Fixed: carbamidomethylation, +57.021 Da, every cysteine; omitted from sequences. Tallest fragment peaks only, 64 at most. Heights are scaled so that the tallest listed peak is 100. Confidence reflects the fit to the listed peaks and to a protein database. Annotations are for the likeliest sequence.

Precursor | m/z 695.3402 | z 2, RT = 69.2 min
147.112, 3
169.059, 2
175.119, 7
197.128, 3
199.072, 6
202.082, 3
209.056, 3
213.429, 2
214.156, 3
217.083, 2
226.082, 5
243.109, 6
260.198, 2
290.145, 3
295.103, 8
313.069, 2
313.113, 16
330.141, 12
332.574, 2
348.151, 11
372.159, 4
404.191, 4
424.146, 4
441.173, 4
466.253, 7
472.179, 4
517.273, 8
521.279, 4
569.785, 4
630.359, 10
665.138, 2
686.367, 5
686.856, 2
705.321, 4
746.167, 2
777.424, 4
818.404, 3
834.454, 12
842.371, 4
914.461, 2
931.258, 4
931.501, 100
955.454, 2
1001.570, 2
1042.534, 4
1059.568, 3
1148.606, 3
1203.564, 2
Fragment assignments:
  175.119 y1+ +R
  290.145 y2+ +D
  404.191 y3+ +N
  517.273 y4+ +L
  630.359 y5+ +L
  777.424 y6+ +F
  834.454 y7+ +G
  931.501 y8+ +P
  466.253 y8++
  1059.568 y9+ +Q
  217.083 b2+ +ES
  914.461 y8-NH3+
  1042.534 y9-NH3+
  521.279 y9-H2O++
  199.072 b2-H2O+
  313.113 b3-H2O+
  441.173 b4-H2O+
  202.082 int. SN
  243.109 int. NQ
  330.141 int. SNQ
Likeliest peptide: ESNQPGFLLNDR
Confidence: 99%
Formula: C59H92N18O21; Theoretical neutral mass: 1388.6684 Da; Precursor mass error: -1.9 ppm; Explained intensity: 69%; Cleavages seen: 10 of 11; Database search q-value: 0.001; Source protein: Moesin/ezrin/radixin homolog 1 (RvY_10516-1, A0A1D1VD02); Position in protein: 141-152; Observed mass: 1388.666 Da; Residues the ladder does not order: E1-S2

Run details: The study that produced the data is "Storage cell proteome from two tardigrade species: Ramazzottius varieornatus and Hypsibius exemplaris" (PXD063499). The study covers Ramazzottius varieornatus and Hypsibius exemplaris. Conditions of this sample: material: storage cells; treatment: starved 48 h. Peptides were generated by digestion with trypsin. Data were collected with HCD fragmentation on Orbitrap Exploris 480.